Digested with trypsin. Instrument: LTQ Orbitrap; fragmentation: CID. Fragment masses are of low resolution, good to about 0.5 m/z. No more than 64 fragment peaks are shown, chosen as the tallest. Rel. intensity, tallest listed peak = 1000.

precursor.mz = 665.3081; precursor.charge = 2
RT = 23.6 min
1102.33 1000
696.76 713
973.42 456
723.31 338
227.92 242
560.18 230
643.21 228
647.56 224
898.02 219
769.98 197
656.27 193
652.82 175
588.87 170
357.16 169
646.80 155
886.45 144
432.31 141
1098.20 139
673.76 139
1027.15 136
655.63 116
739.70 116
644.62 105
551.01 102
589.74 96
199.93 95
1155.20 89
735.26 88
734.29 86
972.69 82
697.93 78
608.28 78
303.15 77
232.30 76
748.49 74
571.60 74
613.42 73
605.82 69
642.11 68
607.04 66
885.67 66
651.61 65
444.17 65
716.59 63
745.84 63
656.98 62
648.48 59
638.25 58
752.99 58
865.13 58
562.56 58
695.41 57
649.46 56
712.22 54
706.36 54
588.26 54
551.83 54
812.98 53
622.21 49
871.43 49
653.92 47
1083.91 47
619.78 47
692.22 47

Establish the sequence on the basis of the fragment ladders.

The 2+ precursor ion, m/z 665.3081, has neutral mass 1328.602 Da.

In the y series, reading runs from the C-terminus and begins at water plus a proton (19.018):
y? 303.15: +284.13 = tentatively F + H, or H + M(+15.99), or K/Q + R, order unknown
y? 432.31: +129.16 = E
y? 560.18: +127.87 = K/Q
y? 723.31: +163.13 = Y
y? 886.45: +163.14 = Y
y? 973.42: +86.97 = S
y? 1102.33: +128.91 = E
From the end of the y ladder to the whole peptide (MH+): 227.28 = tentatively A + R, or K/Q + V, or L/I + N, order unknown

b-ion ladder, read starting at the N-terminus, from a single proton (1.007):
b2 227.92: +226.91 = tentatively A + R, or K/Q + V, or L/I + N, order unknown
b3 357.16: +129.24 = E
b4 444.17: +87.01 = S
b6 769.98: +325.81 = perhaps Y + Y
b8 1027.15: +257.17 = tentatively A + W, or C(+57.02) + P, or E + K/Q, or R + T, order unknown
b9 1098.20: +71.05 = A
b10 1155.20: +57.00 = G
Remaining mass between the last b ion and MH+ - H2O: 156.40 = R

What the steps support is [226.91 Da]ESYY(K/Q)EAGR; they leave the rest open.

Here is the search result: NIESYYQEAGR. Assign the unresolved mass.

NI weighs 227.127, for the gap of 226.91.
Calculated mass 1328.600 Da; observed 1328.602 Da.

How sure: almost certain, 99%
Ions assigned: a2+ at 199.93, b2+ at 227.92, y3+ at 303.15, b3+ at 357.16, y4+ at 432.31, b4+ at 444.17, y5+ at 560.18, y10++ at 608.28, prec-H2O++ at 656.27, y6+ at 723.31, b6+ at 769.98, y7+ at 886.45, y8+ at 973.42, b8+ at 1027.15, b9+ at 1098.20, y9+ at 1102.33, b10+ at 1155.20